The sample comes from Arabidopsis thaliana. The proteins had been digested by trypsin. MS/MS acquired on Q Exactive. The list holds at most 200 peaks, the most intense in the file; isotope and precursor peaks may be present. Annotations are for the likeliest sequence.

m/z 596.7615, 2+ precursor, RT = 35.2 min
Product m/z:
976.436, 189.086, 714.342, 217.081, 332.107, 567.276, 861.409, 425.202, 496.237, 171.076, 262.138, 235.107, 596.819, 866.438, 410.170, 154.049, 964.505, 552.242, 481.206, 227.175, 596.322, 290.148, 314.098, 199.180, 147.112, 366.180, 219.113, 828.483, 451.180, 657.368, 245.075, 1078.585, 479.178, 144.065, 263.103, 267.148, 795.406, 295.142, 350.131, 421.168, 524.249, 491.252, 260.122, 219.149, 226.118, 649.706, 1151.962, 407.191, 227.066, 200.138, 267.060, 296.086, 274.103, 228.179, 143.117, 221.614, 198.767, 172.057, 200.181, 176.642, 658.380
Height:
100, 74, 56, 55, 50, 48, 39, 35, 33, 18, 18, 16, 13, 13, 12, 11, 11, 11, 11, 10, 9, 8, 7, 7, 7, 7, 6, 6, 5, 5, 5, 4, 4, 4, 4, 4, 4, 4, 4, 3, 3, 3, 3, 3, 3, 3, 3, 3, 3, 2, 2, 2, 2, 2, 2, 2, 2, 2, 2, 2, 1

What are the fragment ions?
| m/z | ion |
|---|---|
| 147.112 | y1 |
| 262.138 | y2 |
| 425.202 | y3 |
| 496.237 | y4 |
| 567.276 | y5 |
| 714.342 | y6 |
| 861.409 | y7 |
| 976.436 | y8 |
| 217.081 | b2 |
| 332.107 | b3 |
| 479.178 | b4 |
| 407.191 | y3-H2O |
| 314.098 | b3-H2O |
| 189.086 | a2 |
| 451.180 | a4 |
| 219.113 | internal FA |
| 227.066 | internal ED-H2O |
| 235.107 | internal AY |
| 245.075 | internal ED |
| 263.103 | internal DF |
| 267.148 | internal FF-CO |
| 290.148 | internal FAA |
| 295.142 | internal FF |
| 350.131 | internal AYD |
| 366.180 | internal FFA |
| 410.170 | internal DFF |
| 421.168 | internal AAYD |
| 481.206 | internal DFFA |

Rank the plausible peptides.
SEDFFAAYDK
Estimated confidence: 0.99

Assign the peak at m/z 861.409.
The identity of the m/z 861.409 peak is y7: the last 7 residues (FFAAYDK), charge 1+.

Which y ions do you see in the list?
y1, y2, y3, y4, y5, y6, y7 and y8.